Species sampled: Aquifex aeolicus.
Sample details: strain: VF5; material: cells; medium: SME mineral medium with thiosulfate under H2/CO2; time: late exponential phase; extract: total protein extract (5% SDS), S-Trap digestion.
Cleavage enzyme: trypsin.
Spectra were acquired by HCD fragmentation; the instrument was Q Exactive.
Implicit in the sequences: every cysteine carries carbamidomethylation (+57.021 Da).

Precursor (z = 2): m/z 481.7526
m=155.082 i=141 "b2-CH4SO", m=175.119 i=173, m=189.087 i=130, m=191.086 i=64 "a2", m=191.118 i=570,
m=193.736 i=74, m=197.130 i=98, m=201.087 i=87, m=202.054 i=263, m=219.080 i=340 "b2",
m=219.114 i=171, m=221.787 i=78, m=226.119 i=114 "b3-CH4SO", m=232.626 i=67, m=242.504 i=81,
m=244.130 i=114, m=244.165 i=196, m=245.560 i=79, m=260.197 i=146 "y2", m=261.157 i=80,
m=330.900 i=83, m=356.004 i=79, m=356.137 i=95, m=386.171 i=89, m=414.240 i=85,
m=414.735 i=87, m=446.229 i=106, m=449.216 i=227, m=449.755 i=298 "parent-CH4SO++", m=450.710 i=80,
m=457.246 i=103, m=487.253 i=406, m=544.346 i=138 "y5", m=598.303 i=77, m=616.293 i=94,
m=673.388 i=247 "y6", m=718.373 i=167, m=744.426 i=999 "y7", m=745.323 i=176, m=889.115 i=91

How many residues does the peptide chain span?
9 residues long.

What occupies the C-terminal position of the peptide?
Lysine (K).

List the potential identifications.
1. AM(+15.99)AEQGVLK - 99%

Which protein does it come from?
Adenosylhomocysteinase (ahcY, O67240), residues 160 to 168.

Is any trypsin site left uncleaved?
None.

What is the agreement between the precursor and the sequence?
The m/z should be 481.7524 in theory, so the error is +0.4 ppm.

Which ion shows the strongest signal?
m/z 744.426 is identified as y7, representing the last 7 residues (AEQGVLK), charge 1+.